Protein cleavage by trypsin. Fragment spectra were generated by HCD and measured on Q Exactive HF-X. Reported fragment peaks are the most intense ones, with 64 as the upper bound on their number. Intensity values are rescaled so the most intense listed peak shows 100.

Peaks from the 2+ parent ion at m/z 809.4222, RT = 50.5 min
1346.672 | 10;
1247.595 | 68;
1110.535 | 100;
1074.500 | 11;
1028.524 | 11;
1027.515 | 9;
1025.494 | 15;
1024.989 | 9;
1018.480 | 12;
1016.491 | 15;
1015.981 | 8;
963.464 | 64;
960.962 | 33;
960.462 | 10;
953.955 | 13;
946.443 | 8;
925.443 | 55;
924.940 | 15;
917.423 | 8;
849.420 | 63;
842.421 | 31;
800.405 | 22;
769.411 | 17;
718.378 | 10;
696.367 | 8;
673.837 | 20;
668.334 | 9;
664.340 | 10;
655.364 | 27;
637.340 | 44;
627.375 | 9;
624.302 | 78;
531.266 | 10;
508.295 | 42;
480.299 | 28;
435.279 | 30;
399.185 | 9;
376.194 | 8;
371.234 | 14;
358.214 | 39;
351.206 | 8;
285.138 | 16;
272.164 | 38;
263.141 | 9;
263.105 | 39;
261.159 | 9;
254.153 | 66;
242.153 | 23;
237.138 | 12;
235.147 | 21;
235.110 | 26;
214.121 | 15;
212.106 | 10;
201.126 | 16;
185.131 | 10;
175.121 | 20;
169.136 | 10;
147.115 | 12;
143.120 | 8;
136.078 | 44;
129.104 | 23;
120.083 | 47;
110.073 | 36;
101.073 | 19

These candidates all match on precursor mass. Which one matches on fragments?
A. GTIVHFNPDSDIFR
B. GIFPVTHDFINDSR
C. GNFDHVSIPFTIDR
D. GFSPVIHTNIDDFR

GTIVHFNPDSDIFR, listed as A.

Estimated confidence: 90%
Ions assigned: 110.07 is Imm-H, 120.08 is Imm-F, 175.12 is y1, 212.11 is int(NP), 237.14 is int(VH), 254.15 is b3-H2O, 272.16 is b3, 285.14 is int(HF), 371.23 is b4, 376.19 is int(DIF), 399.19 is int(HFN), 435.28 is y3, 480.30 is a5, 508.30 is b5, 624.30 is y10²⁺, 637.34 is y5, 655.36 is b6, 673.84 is y11²⁺, 769.41 is b7, 800.41 is prec-H2O²⁺, 849.42 is y7, 946.44 is y8-NH3, 963.46 is y8, 1110.54 is y9, 1247.60 is y10, 1346.67 is y11